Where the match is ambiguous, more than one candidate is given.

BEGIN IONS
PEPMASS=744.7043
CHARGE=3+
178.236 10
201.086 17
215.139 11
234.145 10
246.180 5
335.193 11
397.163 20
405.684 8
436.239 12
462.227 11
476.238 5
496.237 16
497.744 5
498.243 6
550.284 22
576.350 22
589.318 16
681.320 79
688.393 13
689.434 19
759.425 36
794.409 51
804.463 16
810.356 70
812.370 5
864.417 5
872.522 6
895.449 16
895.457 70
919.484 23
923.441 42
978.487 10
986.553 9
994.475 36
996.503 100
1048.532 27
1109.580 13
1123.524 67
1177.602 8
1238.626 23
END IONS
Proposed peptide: MQHVADQLAELTTLMNTTSK
Confidence in the match: 99%
Modifications: none
Chemical formula: C93H158N26O33S2
Error: -0.7 ppm
Intensity explained: 76%
Source protein: Uncharacterized protein LOC113508679 (LOC113508679, A0A7E5X558)
Species: Trichoplusia ni
Measured neutral mass: 2231.091 Da
Order not shown by the fragments: M1-H3, A5-Q7, S19-K20
Ion assignments:
| m/z | ion |
|---|---|
| 996.503 | y9 |
| 681.320 | y6 |
| 895.457 | y8 |
| 810.356 | b7 |
| 1123.524 | b10 |
| 794.409 | y7 |
| 923.441 | b8 |
| 994.475 | b9 |
| 1238.626 | y11 |
| 550.284 | y5 |
| 397.163 | b3 |
| 201.086 | int AE |
| 895.449 | a8 |
| 496.237 | b4 |
| 1109.580 | y10 |
| 436.239 | y4 |
| 462.227 | b8^2+ |
| 215.139 | int LT |
| 335.193 | y3 |
| 234.145 | y2 |
| 978.487 | y9-H2O |
| 405.684 | b7^2+ |
| 498.243 | b9^2+ isotope |
| 497.744 | b9^2+ |

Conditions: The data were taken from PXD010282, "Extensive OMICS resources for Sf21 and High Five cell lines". The study's record names Spodoptera frugiperda and Trichoplusia ni. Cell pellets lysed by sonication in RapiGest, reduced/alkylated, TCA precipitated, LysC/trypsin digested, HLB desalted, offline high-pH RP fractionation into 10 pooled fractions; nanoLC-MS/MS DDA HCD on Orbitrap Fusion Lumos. Conditions of this sample: strain: High Five; material: cells; extract: tryptic peptides, high pH reversed-phase prefractionated; method: MaxQuant Andromeda peak list, HCD FTMS. Protein digestion was performed with trypsin. Processing: isotope clusters collapsed and converted to charge 1; other peaks left as measured.